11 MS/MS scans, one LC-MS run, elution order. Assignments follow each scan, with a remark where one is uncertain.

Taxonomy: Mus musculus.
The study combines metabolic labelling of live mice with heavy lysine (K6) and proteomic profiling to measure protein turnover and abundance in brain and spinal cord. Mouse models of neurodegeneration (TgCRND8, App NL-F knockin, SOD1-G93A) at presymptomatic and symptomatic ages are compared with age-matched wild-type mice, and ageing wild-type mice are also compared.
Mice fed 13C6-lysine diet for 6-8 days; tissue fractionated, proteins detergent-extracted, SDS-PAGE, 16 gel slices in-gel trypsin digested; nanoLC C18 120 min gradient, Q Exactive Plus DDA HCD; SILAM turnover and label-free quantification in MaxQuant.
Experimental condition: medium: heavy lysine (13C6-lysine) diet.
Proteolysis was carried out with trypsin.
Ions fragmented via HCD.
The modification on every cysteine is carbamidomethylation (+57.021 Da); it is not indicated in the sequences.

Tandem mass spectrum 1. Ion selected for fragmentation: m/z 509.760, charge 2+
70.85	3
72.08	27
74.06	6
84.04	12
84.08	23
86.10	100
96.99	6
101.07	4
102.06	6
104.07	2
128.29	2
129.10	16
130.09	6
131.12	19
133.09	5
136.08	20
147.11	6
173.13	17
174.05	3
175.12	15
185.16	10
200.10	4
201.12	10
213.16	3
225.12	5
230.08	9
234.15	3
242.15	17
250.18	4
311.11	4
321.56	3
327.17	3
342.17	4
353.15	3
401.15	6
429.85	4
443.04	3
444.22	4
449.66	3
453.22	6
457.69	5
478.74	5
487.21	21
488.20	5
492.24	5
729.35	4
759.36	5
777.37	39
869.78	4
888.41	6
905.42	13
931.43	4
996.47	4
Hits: unidentified

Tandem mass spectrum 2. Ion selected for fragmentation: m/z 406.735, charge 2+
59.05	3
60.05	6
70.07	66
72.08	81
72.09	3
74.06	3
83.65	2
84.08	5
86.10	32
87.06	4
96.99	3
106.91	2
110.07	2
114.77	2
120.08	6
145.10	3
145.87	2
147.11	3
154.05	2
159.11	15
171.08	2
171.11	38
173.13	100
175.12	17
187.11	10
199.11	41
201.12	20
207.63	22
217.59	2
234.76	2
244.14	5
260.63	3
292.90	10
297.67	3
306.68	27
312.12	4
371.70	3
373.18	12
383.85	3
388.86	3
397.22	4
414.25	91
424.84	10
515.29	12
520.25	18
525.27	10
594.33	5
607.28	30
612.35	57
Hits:
- SLPTPAAR [60%]
Annotated peaks: 175.12 y1, 414.25 y4, 207.63 y4++, 515.29 y5, 612.35 y6, 306.68 y6++, 201.12 b2, 397.22 y4-NH3, 594.33 y6-H2O, 297.67 y6-H2O++, 60.05 a1, 173.13 a2, 171.11 int PT-CO, 199.11 int PT, 70.07 immonium P, 74.06 immonium T, 86.10 immonium L/I

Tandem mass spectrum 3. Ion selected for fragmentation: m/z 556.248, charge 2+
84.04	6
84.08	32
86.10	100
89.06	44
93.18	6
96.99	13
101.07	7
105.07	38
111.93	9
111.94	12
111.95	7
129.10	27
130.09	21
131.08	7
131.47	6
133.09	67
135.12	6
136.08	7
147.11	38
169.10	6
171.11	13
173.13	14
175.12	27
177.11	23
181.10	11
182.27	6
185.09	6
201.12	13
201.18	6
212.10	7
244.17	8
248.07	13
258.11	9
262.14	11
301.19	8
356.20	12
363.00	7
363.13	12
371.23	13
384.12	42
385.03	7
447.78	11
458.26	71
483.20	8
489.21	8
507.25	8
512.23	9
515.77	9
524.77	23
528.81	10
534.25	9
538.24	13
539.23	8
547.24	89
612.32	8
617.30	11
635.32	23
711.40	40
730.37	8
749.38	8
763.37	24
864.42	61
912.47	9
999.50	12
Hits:
- SCTQESMLR [65%]
Annotated peaks: 175.12 y1, 635.32 y5, 763.37 y6, 864.42 y7, 248.07 b2, 617.30 y5-H2O, 547.24 p-H2O++, 84.04 immonium E-H2O, 86.10 immonium L/I, 101.07 immonium Q

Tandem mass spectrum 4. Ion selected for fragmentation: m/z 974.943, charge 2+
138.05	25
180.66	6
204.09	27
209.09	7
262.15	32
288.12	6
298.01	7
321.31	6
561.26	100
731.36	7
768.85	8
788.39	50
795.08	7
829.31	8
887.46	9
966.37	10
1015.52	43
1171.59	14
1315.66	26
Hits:
- SSSEAGDGSGVGAVGGIPSDSR [90%]
Explained intensity: 72%
Bonds covered: 8 of 21
Organism: Mus musculus
Annotated peaks: 262.15 y2, 561.26 y5, 731.36 y7, 788.39 y8, 887.46 y9, 1015.52 y11, 1171.59 y13, 1315.66 y15, 288.12 int SEA

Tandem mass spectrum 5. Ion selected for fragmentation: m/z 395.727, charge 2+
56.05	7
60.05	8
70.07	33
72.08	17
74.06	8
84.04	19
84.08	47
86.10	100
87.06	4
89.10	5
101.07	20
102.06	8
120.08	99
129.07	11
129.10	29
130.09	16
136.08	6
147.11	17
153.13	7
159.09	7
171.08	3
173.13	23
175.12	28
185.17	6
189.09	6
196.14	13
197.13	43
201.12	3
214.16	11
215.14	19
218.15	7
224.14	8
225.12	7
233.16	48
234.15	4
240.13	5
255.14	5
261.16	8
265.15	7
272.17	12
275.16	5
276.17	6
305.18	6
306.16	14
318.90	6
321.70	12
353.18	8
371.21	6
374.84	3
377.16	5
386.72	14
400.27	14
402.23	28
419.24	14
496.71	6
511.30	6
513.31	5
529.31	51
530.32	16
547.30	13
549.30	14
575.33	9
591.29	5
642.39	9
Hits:
- QIFPSAK [99%]
Explained intensity: 49%
Bonds covered: 5 of 6
Organism: Mus musculus
Annotated peaks: 147.11 y1, 218.15 y2, 305.18 y3, 402.23 y4, 549.30 y5, 275.16 y5++, 129.10 y1-H2O, 130.09 y1-NH3, 201.12 y2-NH3, 224.14 b2-H2O, 225.12 b2-NH3, 371.21 b3-H2O, 101.07 a1, 214.16 a2, 386.72 p-H2O++, 60.05 immonium S, 70.07 immonium P, 84.04 immonium Q-NH3, 84.08 immonium K-NH3, 86.10 immonium L/I, 120.08 immonium F

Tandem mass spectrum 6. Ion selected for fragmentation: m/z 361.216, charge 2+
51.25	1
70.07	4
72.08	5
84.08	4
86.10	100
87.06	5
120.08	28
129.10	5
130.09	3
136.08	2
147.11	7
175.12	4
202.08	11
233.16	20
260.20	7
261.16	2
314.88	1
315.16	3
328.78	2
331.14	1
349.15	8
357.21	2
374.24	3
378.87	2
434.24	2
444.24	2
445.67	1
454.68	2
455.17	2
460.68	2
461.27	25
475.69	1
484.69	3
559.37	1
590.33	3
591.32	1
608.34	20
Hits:
- IAYLGGK [50%]
Annotated peaks: 147.11 y1, 261.16 y3, 374.24 y4, 608.34 y6, 461.27 b4, 129.10 y1-H2O, 130.09 y1-NH3, 357.21 y4-NH3, 84.08 immonium K-NH3, 86.10 immonium L/I, 136.08 immonium Y

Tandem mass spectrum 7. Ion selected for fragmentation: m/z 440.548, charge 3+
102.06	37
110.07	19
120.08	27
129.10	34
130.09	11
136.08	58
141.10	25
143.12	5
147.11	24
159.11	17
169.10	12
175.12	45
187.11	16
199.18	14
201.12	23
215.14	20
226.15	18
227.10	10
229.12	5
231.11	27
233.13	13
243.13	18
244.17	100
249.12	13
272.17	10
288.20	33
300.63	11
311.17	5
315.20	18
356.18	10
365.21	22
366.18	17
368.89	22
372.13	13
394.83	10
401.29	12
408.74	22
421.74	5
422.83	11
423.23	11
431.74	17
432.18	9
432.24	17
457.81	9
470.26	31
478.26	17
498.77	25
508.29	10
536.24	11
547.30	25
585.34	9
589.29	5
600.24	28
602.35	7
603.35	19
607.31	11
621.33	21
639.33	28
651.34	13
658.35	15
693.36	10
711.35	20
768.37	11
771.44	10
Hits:
- SM(+15.99)HLDIEYAPK [99%]
Explained intensity: 36%
Bonds covered: 7 of 10
Organism: Mus musculus
Annotated peaks: 147.11 y1, 244.17 y2, 315.20 y3, 478.26 y4, 607.31 y5, 372.13 b3, 600.24 b5, 300.63 b5++, 129.10 y1-H2O, 130.09 y1-NH3, 226.15 y2-H2O, 589.29 y5-H2O, 536.24 b5-CH4SO, 366.18 int HLD, 102.06 immonium E, 110.07 immonium H, 136.08 immonium Y

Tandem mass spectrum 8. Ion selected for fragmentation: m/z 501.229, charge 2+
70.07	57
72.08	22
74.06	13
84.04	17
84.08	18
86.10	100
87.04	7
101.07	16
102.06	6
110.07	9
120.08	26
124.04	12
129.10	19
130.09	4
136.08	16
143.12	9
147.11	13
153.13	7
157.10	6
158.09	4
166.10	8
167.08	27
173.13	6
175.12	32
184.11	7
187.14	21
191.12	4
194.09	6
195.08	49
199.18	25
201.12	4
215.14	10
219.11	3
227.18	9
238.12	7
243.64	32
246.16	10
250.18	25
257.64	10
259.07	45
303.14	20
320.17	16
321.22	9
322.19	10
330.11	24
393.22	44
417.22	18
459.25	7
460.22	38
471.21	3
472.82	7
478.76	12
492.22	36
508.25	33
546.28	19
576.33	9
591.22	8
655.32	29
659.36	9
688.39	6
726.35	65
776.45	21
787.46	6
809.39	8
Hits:
- QM(+15.99)AFDFAR [99%]
Explained intensity: 34%
Bonds covered: 6 of 7
Organism: Mus musculus
Annotated peaks: 175.12 y1, 246.16 y2, 393.22 y3, 508.25 y4, 655.32 y5, 726.35 y6, 158.09 y1-NH3, 809.39 y7-CH4SO, 259.07 b2-NH3, 330.11 b3-NH3, 591.22 b5-H2O, 101.07 a1, 492.22 p-H2O++, 84.04 immonium Q-NH3, 120.08 immonium F

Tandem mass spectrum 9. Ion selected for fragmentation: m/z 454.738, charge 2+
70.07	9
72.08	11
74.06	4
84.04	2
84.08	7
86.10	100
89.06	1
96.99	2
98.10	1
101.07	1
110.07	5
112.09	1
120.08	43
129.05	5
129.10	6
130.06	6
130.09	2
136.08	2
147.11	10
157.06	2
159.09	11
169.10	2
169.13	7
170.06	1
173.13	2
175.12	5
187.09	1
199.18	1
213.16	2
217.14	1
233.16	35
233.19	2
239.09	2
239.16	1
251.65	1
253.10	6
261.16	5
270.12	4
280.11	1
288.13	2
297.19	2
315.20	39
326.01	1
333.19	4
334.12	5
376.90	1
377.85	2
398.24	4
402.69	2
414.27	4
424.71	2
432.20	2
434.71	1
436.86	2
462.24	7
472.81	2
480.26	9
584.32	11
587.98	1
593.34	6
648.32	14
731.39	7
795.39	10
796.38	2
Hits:
- LFWM(+15.99)PAK [99%]
Explained intensity: 73%
Bonds covered: 5 of 6
Organism: Mus musculus
Annotated peaks: 147.11 y1, 315.20 y3, 462.24 y4, 648.32 y5, 795.39 y6, 261.16 b2, 129.10 y1-H2O, 130.09 y1-NH3, 297.19 y3-H2O, 398.24 y4-CH4SO, 584.32 y5-CH4SO, 731.39 y6-CH4SO, 233.16 a2, 169.10 int PA, 334.12 int WM(+15.99), 70.07 immonium P, 84.08 immonium K-NH3, 86.10 immonium L/I, 120.08 immonium F, 159.09 immonium W

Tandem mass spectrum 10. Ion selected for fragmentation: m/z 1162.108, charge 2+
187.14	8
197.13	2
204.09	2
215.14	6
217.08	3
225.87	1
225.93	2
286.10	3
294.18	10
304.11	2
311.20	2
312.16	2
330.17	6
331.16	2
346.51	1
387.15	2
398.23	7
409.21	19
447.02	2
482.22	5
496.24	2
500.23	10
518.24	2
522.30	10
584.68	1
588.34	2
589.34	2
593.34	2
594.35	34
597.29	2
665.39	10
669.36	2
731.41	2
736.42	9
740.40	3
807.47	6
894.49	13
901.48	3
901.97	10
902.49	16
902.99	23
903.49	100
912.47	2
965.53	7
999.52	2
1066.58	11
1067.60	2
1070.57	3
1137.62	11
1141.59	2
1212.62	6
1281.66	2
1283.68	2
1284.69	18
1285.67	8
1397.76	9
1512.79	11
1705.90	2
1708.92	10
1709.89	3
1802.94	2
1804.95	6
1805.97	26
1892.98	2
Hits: unknown

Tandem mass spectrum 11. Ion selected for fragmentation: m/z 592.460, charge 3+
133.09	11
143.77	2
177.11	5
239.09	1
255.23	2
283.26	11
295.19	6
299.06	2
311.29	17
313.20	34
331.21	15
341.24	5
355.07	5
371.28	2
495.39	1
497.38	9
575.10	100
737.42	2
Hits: no peptide assigned